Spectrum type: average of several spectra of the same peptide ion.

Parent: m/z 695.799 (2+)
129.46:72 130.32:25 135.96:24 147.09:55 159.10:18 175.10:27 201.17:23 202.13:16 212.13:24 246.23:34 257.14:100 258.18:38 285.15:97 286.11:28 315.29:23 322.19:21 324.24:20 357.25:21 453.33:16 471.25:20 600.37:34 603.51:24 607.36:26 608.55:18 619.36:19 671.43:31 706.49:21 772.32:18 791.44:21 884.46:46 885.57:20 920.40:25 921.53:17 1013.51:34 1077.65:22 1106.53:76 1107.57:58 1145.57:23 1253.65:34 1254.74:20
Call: HFWEGDEDEVK
ID confidence: 99%
Could also be: -
Elemental formula: C62H83N15O22
Share of listed intensity explained: 55%
Bonds covered: 7 of 10
Order not shown by the fragments: G5-D6, E7-E9
Ion assignments: 147.09 [y1+] | 159.10 [immonium W] | 246.23 [y2+] | 257.14 [a2+] | 285.15 [b2+] | 357.25 [y3-H2O+] | 453.33 [b3-H2O+] | 471.25 [b3+] | 600.37 [b4+] | 619.36 [y5+] | 772.32 [b6+] | 791.44 [y7+] | 920.40 [y8+] | 921.53 [y8+ iso1] | 1106.53 [y9+] | 1107.57 [y9+ iso1] | 1145.57 [b9+] | 1253.65 [y10+] | 1254.74 [y10+ iso1]

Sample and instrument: The sample was obtained from Zea mays. Fragmentation | HCD. Expect fragment mass errors of up to 0.5 m/z.